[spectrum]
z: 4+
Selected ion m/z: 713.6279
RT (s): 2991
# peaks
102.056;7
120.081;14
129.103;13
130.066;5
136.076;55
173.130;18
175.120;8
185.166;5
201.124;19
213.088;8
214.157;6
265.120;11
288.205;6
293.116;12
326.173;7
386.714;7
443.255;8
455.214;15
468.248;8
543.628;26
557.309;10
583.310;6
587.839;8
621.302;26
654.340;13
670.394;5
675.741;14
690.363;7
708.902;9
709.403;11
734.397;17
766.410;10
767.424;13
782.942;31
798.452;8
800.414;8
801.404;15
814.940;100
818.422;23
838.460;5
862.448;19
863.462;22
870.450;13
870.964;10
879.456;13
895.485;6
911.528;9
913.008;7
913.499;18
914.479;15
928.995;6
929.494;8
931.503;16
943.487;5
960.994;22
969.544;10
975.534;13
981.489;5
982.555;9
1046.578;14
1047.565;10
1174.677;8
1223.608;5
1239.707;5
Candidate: QIKDWFIYEPDLEKAIQLGM[Oxidation]ELR
Reliability: secure
Modifications: oxidation on M20
Calculated mass: 2850.4626 Da
Bond coverage: 14 of 22
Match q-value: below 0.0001
Residues whose order the peaks leave open: Q1-F6, L12-E13, G19-E21
Ion assignments: y1 +R = 175.120; y2 +L = 288.205; y5 +GM[Oxidation]E = 621.302; y6 +L = 734.397; y7 +Q = 862.448; y8 +I = 975.534; y9 +A = 1046.578; y10 +K = 1174.677; y10++ = 587.839; y12++ +LE = 708.902; y13++ +D = 766.410; y14++ +P = 814.940; y14+++ = 543.628; y15++ +E = 879.456; y16++ +Y = 960.994; b6 = 818.422; b7 +I = 931.503; b9 +YE = 1223.608; y5-CH4SO = 557.309; y6-CH4SO = 670.394; y7-CH4SO = 798.452; y11-CH4SO = 1239.707; y14-CH4SO++ = 782.942; y15-H2O++ = 870.450; y16-CH4SO++ = 928.995; b4-NH3 = 468.248; b6-H2O = 800.414; b6-NH3 = 801.404; b7-H2O = 913.499; b7-NH3 = 914.479; a2 = 214.157; internal PD = 213.088; internal YE-CO = 265.120; internal YE = 293.116; internal PDL = 326.173; internal EPDL = 455.214; internal PDLEK = 583.310; E immonium = 102.056; F immonium = 120.081; Y immonium = 136.076; y12++ isotope = 709.403; y16-CH4SO++ isotope = 929.494

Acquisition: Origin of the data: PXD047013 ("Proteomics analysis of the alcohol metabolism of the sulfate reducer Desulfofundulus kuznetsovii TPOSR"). The specimen is from Desulfofundulus sp. TPOSR. The sample was digested using trypsin. Measured on Orbitrap Exploris 480 (HCD).